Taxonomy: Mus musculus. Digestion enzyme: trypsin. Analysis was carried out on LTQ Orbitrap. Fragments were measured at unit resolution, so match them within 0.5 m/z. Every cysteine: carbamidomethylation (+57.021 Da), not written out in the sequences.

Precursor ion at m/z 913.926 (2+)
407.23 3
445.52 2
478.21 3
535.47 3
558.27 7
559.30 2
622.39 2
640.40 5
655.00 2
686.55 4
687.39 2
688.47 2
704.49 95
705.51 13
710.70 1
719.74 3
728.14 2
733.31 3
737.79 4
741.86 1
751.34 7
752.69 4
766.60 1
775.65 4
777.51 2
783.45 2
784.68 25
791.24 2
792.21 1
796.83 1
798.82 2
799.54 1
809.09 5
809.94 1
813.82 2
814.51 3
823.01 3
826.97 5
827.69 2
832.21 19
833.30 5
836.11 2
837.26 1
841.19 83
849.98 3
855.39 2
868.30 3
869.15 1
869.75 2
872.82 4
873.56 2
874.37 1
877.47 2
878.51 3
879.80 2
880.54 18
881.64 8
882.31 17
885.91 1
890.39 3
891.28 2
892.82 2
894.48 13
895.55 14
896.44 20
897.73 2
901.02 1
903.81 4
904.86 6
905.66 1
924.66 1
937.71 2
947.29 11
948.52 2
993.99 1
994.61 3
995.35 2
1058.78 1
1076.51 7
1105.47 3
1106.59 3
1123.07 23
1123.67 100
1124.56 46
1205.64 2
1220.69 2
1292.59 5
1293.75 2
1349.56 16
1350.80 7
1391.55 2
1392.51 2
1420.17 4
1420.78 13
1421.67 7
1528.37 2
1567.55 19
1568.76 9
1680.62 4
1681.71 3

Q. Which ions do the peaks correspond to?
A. 407.23: y3, 478.21: y4, 535.47: b5, 704.49: y6, 705.51: y6 iso1, 733.31: b7-H2O, 751.34: b7, 784.68: b15++, 814.51: y15++, 841.19: b16++, 878.51: y16++, 880.54: b8, 881.64: b8 iso1, 890.39: y8, 947.29: y9, 994.61: b10, 1076.51: y10, 1105.47: b11-H2O, 1123.67: b11, 1124.56: b11 iso1, 1205.64: y11, 1292.59: y12, 1293.75: y12 iso1, 1349.56: b13, 1420.78: b14, 1421.67: b14 iso1, 1567.55: b15, 1680.62: b16, 1681.71: b16 iso1

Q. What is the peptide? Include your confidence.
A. AQVHVSEEGGEPEAM[Oxidation]LQ (confidence 99%)

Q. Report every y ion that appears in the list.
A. y3, y4, y6, y8, y9, y10, y11, y12, y15 and y16.

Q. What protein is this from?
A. Gelsolin (Gsn, P13020), residues 254 to 270.